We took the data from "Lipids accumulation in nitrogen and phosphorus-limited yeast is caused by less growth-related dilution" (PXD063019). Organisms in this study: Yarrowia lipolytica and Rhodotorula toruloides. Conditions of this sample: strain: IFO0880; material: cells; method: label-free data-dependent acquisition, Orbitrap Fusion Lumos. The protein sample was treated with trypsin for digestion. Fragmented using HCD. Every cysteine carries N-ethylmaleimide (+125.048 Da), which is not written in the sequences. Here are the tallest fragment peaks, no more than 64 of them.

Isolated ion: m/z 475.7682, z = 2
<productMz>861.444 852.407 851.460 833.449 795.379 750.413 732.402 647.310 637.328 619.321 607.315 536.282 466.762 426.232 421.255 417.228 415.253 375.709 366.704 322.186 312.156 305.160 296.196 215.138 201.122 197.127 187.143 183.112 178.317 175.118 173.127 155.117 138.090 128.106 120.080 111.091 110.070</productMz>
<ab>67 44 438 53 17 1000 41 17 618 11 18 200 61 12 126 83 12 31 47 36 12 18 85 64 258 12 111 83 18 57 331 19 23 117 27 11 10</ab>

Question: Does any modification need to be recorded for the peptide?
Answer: The answer is no.

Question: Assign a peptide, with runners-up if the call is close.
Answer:
- VTLTDVFR (0.99)

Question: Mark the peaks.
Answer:
120.080  imm F
173.127  a2
175.118  y1
183.112  b2-H2O
187.143  internal TL-CO
197.127  internal TL-H2O
201.122  b2
215.138  internal TL
296.196  b3-H2O
305.160  y2-NH3
322.186  y2
366.704  y6-H2O(2+)
375.709  y6(2+)
415.253  b4
417.228  y7-H2O(2+)
421.255  y3
426.232  y7(2+)
466.762  precursor-H2O(2+)
536.282  y4
619.321  y5-H2O
637.328  y5
732.402  y6-H2O
750.413  y6
833.449  y7-H2O
851.460  y7

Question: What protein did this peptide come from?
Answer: Metalloenzyme, LuxS/M16 peptidase-like protein (FGENESH: predicted gene_8.116, A0A0K3CIU1, Rhodotorula toruloides), residues 486 to 493 (other genes whose proteins hold it: 2).

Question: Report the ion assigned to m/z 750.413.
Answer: m/z 750.413: y6, the last 6 residues (LTDVFR), charge 1+.

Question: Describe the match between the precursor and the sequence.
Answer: The calculated value is m/z 475.7689, and the resulting error is -1.5 ppm.